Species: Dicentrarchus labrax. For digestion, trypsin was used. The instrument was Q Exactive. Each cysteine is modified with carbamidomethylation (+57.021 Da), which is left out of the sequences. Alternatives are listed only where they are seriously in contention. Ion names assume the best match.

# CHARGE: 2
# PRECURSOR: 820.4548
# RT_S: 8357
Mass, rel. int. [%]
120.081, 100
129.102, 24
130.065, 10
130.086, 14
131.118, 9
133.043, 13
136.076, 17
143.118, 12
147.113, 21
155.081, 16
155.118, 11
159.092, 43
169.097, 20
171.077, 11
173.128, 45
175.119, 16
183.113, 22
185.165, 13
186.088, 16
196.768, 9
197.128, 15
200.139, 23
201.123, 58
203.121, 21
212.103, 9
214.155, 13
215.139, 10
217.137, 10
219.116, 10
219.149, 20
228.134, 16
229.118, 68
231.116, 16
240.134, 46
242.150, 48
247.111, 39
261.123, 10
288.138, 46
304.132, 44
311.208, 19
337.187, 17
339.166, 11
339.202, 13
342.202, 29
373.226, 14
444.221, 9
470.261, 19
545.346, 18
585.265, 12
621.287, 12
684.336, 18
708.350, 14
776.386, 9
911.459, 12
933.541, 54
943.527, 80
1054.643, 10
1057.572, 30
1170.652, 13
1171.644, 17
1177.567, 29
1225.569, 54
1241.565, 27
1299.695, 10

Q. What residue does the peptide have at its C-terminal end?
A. The residue is lysine (K).

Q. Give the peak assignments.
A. y1 +K at 147.113, y4 +WVI at 545.346, y8 at 943.527, y9 +N at 1057.572, y10 +L at 1170.652, b2 +DL at 229.118, b3 +I at 342.202, b4 +Q at 470.261, y1-H2O at 129.102, y1-NH3 at 130.086, a2 at 201.123, int(PTAEW) at 585.265, int(PTAEWV) at 684.336, imm W at 159.092

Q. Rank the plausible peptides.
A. DLIQLNPTAEWVIK
Assignment confidence: very strong, 99%

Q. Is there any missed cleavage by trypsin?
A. None present.